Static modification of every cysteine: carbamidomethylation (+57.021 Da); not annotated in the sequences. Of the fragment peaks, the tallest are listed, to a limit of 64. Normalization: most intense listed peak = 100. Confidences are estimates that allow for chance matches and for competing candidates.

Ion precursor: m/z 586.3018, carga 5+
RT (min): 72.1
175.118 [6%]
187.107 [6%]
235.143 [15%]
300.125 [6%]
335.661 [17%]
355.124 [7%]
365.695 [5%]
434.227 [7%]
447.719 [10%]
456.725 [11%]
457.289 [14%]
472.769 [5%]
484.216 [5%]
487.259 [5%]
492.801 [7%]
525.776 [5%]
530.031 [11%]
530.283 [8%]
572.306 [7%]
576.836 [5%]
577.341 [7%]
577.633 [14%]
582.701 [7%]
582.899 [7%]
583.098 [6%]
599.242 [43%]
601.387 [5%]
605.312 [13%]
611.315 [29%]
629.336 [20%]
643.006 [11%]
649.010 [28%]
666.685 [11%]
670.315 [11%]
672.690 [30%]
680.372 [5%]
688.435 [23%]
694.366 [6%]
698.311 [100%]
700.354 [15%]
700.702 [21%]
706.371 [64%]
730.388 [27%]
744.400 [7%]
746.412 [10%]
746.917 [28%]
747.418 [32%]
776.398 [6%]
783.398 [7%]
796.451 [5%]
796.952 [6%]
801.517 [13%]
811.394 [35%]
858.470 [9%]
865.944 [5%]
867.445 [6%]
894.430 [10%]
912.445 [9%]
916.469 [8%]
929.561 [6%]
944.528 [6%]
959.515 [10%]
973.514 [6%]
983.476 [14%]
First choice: [Gln->pyro-Glu]-QTDRDVITALTHRPWSLSHTGDGKPR - 99%
Mods: cyclisation to pyroglutamate on the N-terminus; Chemical formula: C126H199N41O40; Theoretical neutral mass: 2926.4798 Da; Error: -2.5 ppm; From protein: Glycerophosphodiester phosphodiesterase 1 (GDE1, Q9NZC3); Residues: 215-240
Peak identities: 698.311 (b6), 706.371 (y19^3), 599.242 (b5), 811.394 (b7), 672.690 (y18^3), 611.315 (y16^3), 649.010 (y17^3), 730.388 (y7), 629.336 (y6), 457.289 (y4), 983.476 (b9), 577.633 (y15^3), 456.725 (b8^2), 670.315 (a6), 447.719 (b8-18^2), 894.430 (b8-18), 912.445 (b8), 916.469 (y16^2), 434.227 (y8^2), 582.899 (p-17^5), 783.398 (a7), 582.701 (p-18^5), 867.445 (y8), 175.118 (y1), 583.098 (p-17^5 13C), 300.125 (b5^2), 365.695 (y7^2), 525.776 (y10-17^2), 484.216 (b4), 865.944 (y15^2)

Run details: The sample derives from Homo sapiens. Recorded for this sample: material: retinal pigment epithelium, organelle-enriched fraction; clinical group: early AMD (Minnesota Grading System stage 2). The peptides result from digestion with trypsin. Instrument used: Orbitrap Fusion Lumos.